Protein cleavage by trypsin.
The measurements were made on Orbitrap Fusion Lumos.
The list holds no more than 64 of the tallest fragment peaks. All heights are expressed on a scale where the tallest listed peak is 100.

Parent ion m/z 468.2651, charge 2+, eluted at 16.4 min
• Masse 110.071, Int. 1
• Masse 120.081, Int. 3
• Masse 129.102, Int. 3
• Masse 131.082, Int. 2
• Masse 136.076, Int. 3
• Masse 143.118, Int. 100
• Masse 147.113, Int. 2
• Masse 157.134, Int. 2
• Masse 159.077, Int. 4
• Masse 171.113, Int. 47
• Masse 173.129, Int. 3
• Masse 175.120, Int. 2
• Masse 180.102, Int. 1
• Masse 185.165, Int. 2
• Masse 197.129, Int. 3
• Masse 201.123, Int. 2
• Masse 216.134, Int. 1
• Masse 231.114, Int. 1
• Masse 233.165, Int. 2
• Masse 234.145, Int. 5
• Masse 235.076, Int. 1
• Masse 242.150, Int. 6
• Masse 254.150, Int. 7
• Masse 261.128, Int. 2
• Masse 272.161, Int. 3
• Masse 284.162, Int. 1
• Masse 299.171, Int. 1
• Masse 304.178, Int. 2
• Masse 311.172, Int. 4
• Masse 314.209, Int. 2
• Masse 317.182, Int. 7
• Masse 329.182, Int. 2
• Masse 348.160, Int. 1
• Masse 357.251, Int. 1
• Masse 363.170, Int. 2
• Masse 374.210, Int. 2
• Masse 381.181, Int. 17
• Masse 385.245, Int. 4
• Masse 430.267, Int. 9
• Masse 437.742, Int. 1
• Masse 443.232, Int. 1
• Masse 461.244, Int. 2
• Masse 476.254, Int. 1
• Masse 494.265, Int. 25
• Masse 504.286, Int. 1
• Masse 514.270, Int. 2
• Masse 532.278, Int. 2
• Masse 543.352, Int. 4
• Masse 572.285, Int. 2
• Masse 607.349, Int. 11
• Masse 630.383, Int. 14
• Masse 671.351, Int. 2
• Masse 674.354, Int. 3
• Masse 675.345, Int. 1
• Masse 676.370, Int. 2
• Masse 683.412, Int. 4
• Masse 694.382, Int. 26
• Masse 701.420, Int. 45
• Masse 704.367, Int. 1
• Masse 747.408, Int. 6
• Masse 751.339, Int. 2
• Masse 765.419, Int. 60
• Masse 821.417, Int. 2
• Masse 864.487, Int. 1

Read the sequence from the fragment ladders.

Precursor: m/z 468.2651; charge: 2+; neutral mass: 934.516 Da.

The y series is read from the C-terminus and starts from water plus a proton (19.018):
y1 147.113: +128.095 = K
y2 234.145: +87.032 = S
y3 381.181: +147.036 = M(+15.99)
y4 494.265: +113.084 = L/I
y5 607.349: +113.084 = L/I
y6 694.382: +87.033 = S
y7 765.419: +71.037 = A
y8 864.487: +99.068 = V
Last y ion to whole peptide (MH+): 71.04 = A

b ladder, starting at 1.007 for a proton, read from the N-terminus:
b2 171.113: +170.106 = possibly A + V, or G + L/I (order not shown)
b3 242.150: +71.037 = A
b4 329.182: +87.032 = S

The sequence assigned to this spectrum is AVASILM(+15.99)SK, and its computed mass is 934.516 Da. The ladders do not distinguish L from I.

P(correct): 99%
What each peak is:
a_2+: 143.118
y_7+: 765.419
b_2+: 171.113
y_7-CH4SO+: 701.420
y_6+: 694.382
y_4+: 494.265
y_3+: 381.181
y_6-CH4SO+: 630.383
y_5+: 607.349
y_4-CH4SO+: 430.267
internal ASI-H2O: 254.150
y_3-CH4SO+: 317.182
y_7-H2O+: 747.408
b_3+: 242.150
y_2+: 234.145
y_5-CH4SO+: 543.352
internal ASIL: 385.245
b_4-H2O+: 311.172
internal AS: 159.077
y_1-H2O+: 129.102
internal ASI: 272.161
internal SI-CO: 173.129
internal LM(+15.99): 261.128
internal SI: 201.123
y_1+: 147.113
y_7-H2O++: 374.210
b_4+: 329.182
internal SIL: 314.209
internal AS-CO: 131.082
y_6-H2O+: 676.370
y_5++: 304.178
internal SILM(+15.99): 461.244
y_3-H2O+: 363.170
y_2-H2O+: 216.134
internal LM(+15.99)S: 348.160
y_4-H2O+: 476.254
y_8+: 864.487
internal M(+15.99)S: 235.076